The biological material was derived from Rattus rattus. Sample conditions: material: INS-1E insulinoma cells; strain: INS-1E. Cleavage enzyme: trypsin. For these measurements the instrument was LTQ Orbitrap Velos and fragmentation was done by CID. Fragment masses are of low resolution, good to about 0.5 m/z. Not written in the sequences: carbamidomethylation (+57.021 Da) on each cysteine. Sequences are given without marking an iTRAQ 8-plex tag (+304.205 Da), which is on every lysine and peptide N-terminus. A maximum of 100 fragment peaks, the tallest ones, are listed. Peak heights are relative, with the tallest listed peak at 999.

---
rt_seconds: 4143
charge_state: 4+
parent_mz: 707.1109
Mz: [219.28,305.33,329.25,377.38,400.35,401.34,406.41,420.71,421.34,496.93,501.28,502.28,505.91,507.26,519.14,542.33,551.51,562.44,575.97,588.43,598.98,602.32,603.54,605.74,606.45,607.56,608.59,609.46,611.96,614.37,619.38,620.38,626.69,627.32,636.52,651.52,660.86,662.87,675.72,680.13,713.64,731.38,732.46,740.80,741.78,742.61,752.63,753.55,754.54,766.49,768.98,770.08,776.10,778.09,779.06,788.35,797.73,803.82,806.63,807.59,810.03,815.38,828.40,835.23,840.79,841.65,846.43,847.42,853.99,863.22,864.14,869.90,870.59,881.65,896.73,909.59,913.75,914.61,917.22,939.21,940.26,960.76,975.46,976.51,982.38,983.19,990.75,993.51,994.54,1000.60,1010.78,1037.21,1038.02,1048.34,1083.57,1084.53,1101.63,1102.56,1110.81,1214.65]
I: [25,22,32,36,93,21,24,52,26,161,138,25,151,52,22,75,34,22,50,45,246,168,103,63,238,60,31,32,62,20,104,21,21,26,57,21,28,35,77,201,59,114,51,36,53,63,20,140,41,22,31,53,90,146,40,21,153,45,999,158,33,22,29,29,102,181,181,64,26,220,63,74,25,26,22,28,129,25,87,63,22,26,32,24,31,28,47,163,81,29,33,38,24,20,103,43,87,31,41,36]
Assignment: TTVFSCTLGEKFDET[Dehydrated]TADGR
Probability: 0.30
Other candidates: TTVFSCTLGEKFDETTAD[Dehydrated]GR, 0.30; TTVFSCTLGEKFDETT[Dehydrated]ADGR, 0.10; TTVFSCTLGEKFD[Dehydrated]ETTADGR, 0.10
The peaks do not settle the modification site.
Observed mass: 2824.414 Da
Fragment assignments (best match): y6 at 602.32 | y7 at 731.38 | y8 at 846.43 | y9 at 993.51 | y11(2+) at 778.09 | y12(2+) at 806.63 | y13(2+) at 863.22 | y14(2+) at 913.75 | y16(2+) at 1037.21 | b1 at 406.41 | b3 at 606.45 | b4 at 753.55 | b6 at 1000.60 | b7 at 1101.63 | b8 at 1214.65 | b11(2+) at 917.22 | y3-18 at 329.25 | y4-18 at 400.35 | y5-18 at 501.28 | y8-18 at 828.40 | y9-18 at 975.46 | b3-18 at 588.43 | b7-18 at 1083.57 | y4-18 iso1 at 401.34 | b3 iso1 at 607.56 | y7 iso1 at 732.46 | b4 iso1 at 754.54 | y8 iso1 at 847.42 | y9 iso1 at 994.54 | b7-18 iso1 at 1084.53 | b7 iso1 at 1102.56